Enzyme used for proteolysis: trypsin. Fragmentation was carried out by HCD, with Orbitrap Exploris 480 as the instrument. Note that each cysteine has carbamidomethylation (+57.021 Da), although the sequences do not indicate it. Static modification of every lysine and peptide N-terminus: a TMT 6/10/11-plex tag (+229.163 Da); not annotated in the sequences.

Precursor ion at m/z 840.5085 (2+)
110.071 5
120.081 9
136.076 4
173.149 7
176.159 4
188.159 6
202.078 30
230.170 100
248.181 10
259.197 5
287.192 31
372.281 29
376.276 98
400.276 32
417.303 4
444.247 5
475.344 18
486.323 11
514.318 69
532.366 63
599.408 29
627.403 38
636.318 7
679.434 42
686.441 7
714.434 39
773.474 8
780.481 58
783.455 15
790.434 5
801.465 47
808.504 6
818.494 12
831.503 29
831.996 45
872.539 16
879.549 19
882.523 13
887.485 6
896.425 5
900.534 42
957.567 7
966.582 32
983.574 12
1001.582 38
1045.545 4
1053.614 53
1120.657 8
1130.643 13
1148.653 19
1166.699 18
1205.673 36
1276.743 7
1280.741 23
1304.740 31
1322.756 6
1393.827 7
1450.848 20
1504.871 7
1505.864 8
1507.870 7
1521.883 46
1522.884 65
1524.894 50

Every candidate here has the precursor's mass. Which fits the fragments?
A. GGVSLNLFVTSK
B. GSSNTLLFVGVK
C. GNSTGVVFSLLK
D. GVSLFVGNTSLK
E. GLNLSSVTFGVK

Candidate E: GLNLSSVTFGVK. How many b and y ions does each candidate match? 4 for A, 8 for B, 4 for C, 4 for D and 22 for E.

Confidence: confident, 99%
Assigned peaks: 120.081 imm. F, 230.170 tag ion, 259.197 a1, 287.192 b1, 372.281 a2, 376.276 y1, 400.276 b2, 475.344 y2, 486.323 a3, 514.318 b3, 532.366 y3, 599.408 a4, 627.403 b4, 679.434 y4, 686.441 a5, 714.434 b5, 773.474 a6, 780.481 y5, 783.455 b6-18, 801.465 b6, 831.503 p-18^2, 831.996 p-17^2, 872.539 a7, 879.549 y6, 882.523 b7-18, 900.534 b7, 966.582 y7, 983.574 b8-18, 1001.582 b8, 1053.614 y8, 1120.657 a9, 1130.643 b9-18, 1148.653 b9, 1166.699 y9, 1205.673 b10, 1276.743 a11, 1280.741 y10, 1304.740 b11, 1393.827 y11